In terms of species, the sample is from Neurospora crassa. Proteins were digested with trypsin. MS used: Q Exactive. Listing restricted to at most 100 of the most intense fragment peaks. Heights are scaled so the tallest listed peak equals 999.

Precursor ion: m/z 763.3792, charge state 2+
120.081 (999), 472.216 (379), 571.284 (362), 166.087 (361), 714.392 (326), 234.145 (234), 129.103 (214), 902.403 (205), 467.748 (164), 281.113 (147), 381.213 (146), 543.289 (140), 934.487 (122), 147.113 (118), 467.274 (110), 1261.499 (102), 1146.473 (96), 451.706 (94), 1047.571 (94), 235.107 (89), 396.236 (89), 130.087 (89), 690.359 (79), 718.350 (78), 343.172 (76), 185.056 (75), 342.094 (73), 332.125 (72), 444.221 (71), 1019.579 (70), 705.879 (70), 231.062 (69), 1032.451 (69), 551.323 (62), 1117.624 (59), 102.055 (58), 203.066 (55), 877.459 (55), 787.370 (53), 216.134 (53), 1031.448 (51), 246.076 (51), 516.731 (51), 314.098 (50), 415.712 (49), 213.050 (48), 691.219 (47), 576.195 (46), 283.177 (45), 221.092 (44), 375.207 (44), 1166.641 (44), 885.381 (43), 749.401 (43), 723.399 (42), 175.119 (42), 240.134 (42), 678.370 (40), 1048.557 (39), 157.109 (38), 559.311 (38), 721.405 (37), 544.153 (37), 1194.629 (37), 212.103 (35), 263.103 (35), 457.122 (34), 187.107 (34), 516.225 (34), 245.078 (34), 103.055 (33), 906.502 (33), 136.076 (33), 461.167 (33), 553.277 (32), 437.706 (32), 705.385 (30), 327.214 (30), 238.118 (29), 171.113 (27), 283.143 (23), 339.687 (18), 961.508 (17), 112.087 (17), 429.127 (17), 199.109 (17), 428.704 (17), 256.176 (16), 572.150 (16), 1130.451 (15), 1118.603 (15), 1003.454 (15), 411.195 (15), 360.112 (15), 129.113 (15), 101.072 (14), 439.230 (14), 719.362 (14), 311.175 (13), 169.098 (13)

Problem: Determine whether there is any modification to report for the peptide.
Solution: Yes, phosphorylation on S4.

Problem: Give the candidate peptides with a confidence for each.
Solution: RVAS[Phospho]APNAQGLFSK, probability 0.99

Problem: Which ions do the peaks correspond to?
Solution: [(120.081, "imm. F"), (714.392, "p-H3PO4++"), (234.145, "y_2"), (129.103, "y_1-H2O"), (467.748, "b_10-H3PO4++"), (381.213, "y_3"), (934.487, "b_10-H3PO4"), (147.113, "y_1"), (467.274, "b_5-H3PO4"), (1047.571, "b_11-H3PO4"), (396.236, "b_4-H3PO4"), (130.087, "y_1-NH3"), (1032.451, "b_10"), (551.323, "y_5"), (877.459, "b_9-H3PO4"), (216.134, "y_2-H2O"), (516.731, "b_10++"), (375.207, "b_8-H3PO4++"), (749.401, "b_8-H3PO4"), (678.370, "b_7-H3PO4"), (1194.629, "b_12-H3PO4"), (327.214, "b_3"), (339.687, "b_7-H3PO4++"), (961.508, "y_9"), (112.087, "imm. R-NH3"), (256.176, "b_2"), (411.195, "PNAQ internal"), (129.113, "a_1"), (101.072, "imm. Q"), (439.230, "b_9-H3PO4++")]

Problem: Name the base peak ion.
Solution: Identity of m/z 120.081: imm. F - the immonium ion of phenylalanine.

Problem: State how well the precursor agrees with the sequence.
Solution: Referenced to the computed m/z of 763.3798, the error is -0.8 ppm.